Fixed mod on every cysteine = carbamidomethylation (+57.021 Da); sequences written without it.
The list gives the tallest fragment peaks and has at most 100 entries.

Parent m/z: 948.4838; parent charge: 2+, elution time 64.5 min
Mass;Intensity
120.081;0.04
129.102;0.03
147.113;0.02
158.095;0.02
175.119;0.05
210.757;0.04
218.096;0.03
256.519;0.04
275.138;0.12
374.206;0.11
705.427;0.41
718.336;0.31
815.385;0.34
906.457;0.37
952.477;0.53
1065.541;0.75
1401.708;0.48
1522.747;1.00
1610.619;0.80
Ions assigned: 175.119 -> y1+ +R, 815.385 -> y7+, 1065.541 -> y9+ +IH, 1522.747 -> y13+, 275.138 -> b2+ +[+27.9949]-VF, 374.206 -> b3+ +V, 718.336 -> b6+ +TNE, 158.095 -> y1-NH3+, 120.081 -> Imm-F
Potential peptides:
1) [+27.9949]-VFVTNEIIHNPEVNSR [40%]
2) none of these [60%]
Measured neutral mass: 1894.953 Da

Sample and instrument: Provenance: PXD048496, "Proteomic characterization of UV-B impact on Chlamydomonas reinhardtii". Origin (species): Chlamydomonas reinhardtii. The study examines how UV-B exposure changes the proteome of the green alga Chlamydomonas reinhardtii, with attention to photoprotection and light-harvesting complex proteins. Cells were exposed to UV-B or kept under a UV-B-blocking filter, both under dim white light, for 16 h, in three biological replicates each. Conditions of this sample: material: cells, membrane-enriched pellet; treatment: control (UV-B blocked); time: 16 h; medium: High Salt Medium. The peptides result from digestion with trypsin. Mass spectrometer: Q Exactive HF.